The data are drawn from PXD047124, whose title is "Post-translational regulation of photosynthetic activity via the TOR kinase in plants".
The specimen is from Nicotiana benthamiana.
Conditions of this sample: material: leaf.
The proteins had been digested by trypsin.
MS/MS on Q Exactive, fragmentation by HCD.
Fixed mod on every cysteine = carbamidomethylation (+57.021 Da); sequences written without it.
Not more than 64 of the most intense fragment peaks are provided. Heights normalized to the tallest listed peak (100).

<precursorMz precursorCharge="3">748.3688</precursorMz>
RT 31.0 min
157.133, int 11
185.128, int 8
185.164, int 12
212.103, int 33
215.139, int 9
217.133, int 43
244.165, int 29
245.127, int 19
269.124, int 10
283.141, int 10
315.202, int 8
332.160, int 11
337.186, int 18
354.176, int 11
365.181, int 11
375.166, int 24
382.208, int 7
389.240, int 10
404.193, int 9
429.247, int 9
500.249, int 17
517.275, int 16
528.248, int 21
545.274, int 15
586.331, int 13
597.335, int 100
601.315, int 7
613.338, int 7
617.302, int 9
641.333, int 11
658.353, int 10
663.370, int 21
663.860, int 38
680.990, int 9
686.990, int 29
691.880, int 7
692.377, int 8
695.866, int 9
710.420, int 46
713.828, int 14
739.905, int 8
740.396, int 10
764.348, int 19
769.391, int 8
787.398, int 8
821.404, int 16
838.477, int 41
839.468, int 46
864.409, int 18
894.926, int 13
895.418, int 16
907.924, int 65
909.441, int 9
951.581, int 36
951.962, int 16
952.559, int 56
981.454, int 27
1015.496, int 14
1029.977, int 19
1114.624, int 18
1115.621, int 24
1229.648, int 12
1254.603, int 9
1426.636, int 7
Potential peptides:
- LAPFSSLTGDESYQSRDLEK (90%)
Formula: C97H151N25O36
Calculated mass: 2242.0754 Da
Precursor mass error: +4.1 ppm
Cleavages seen: 8 of 19
Stretches of unproven order: L1-A2, S6-L7, G9-D10, E11-D17, L18-K20
Peaks accounted for: a_2 at 157.133, b_2 at 185.128, y_3 at 389.240, b_4 at 429.247, y_18(3+) at 686.990, y_12(2+) at 713.828, y_13(2+) at 764.348, y_15(2+) at 864.409, y_16(2+) at 907.924, y_17(2+) at 981.454, y_18(2+) at 1029.977, y_10 at 1254.603, y_12 at 1426.636
Apparently also in the isolation window: LGPNYLQLPANAPK/2 at m/z 748.42, with y_2 at 244.165, y_3 at 315.202, b_4 at 382.208, b_5 at 545.274, y_6 at 597.335, b_6 at 658.353, y_7 at 710.420, y_8 at 838.477, y_10 at 1114.624